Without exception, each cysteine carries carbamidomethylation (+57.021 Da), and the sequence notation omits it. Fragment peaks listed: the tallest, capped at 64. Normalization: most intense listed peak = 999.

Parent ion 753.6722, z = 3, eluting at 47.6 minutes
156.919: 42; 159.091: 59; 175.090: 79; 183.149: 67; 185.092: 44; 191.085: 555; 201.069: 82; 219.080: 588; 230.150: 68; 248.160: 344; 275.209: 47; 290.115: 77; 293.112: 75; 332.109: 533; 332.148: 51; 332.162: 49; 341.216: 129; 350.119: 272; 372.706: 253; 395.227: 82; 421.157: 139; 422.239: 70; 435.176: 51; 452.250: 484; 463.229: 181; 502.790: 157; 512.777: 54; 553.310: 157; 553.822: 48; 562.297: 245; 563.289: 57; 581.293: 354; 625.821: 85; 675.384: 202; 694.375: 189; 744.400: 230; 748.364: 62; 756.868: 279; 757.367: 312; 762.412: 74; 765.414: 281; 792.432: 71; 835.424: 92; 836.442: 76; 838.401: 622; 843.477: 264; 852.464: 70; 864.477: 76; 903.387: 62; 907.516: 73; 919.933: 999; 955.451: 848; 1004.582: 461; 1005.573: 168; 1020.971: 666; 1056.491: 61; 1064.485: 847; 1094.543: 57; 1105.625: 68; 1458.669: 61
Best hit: MSMAYYFDRDDVALEGFTK (99%)
Bonds covered: 15 of 18; From protein: Ferritin/DPS domain-containing protein (NEZAVI_LOCUS1854, A0A9P0H0U3); Protein's organism: Nezara viridula; Neutral mass: 2257.995 Da; Residues the ladder does not order: F7-D8, T18-K19
Identified fragments: 248.160 y(2)+ +TK | 395.227 y(3)+ +F | 452.250 y(4)+ +G | 581.293 y(5)+ +E | 694.375 y(6)+ +L | 765.414 y(7)+ +A | 864.477 y(8)+ +V | 1094.543 y(10)+ +DD | 625.821 y(11)++ +R | 756.868 y(13)++ +FD | 838.401 y(14)++ +Y | 919.933 y(15)++ +Y | 955.451 y(16)++ +A | 1020.971 y(17)++ +M | 1064.485 y(18)++ +S | 219.080 b(2)+ +MS | 350.119 b(3)+ +M | 421.157 b(4)+ +A | 230.150 y(2)-H2O+ | 201.069 b(2)-H2O+ | 332.109 b(3)-H2O+ | 191.085 a(2)+ | 290.115 int SMA | 757.367 y(13)++ iso1

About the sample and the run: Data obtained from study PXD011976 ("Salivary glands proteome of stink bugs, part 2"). The sample is from Nezara viridula. Experimental condition: material: salivary glands; sex and stage: mature female; extract: soluble protein extract, trypsin digest. Enzyme used for proteolysis: trypsin. Tandem mass spectra were obtained on Q Exactive Plus.